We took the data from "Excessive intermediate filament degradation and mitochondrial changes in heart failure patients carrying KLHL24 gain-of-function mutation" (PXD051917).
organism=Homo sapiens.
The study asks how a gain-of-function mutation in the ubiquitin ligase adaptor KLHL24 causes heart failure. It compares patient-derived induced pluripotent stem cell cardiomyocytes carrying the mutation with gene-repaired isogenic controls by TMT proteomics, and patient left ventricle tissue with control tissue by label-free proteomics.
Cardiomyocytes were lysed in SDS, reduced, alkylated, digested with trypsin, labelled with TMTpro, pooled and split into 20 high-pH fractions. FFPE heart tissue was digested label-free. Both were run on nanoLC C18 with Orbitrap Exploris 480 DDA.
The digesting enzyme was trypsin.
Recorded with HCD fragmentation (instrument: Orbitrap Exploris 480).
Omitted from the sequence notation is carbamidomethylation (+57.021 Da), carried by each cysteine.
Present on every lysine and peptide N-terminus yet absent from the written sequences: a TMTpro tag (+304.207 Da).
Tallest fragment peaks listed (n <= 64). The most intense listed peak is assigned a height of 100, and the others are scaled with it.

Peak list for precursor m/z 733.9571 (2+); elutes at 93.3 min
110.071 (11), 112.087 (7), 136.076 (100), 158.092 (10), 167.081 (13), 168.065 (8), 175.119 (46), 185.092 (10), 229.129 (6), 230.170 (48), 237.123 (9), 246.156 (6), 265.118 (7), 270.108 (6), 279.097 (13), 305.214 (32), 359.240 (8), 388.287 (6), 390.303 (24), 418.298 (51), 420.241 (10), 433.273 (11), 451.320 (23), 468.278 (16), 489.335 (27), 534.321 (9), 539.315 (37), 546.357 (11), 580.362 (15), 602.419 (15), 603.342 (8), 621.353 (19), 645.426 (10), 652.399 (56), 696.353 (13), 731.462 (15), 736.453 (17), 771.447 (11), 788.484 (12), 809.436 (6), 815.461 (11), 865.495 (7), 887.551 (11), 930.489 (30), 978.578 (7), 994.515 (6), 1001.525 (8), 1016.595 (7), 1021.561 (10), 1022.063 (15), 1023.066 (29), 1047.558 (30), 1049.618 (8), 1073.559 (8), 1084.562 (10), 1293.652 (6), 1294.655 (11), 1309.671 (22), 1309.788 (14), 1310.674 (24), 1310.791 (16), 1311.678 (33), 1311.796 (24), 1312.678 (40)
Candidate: LALEGVEK - 99%
Theoretical neutral mass: 1465.9001 Da
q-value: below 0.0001
Species: Homo sapiens
Stretches of unproven order: none
Interpreted peaks: b1 (418.298); intact tag (305.214); b2 (489.335); a1 (390.303); y1 (451.320); y4 (736.453); b4 (731.462); y2 (580.362); b3 (602.419); b5 (788.484); b6 (887.551); y7 (1049.618); y5 (865.495); y6 (978.578); b7 (1016.595)
Another precursor seems to contribute: DFELNALNAR (2+), giving y1 (175.119); y2 (246.156); b3 (696.353); y7 (771.447); b4 (809.436); b6 (994.515); y9 (1047.558)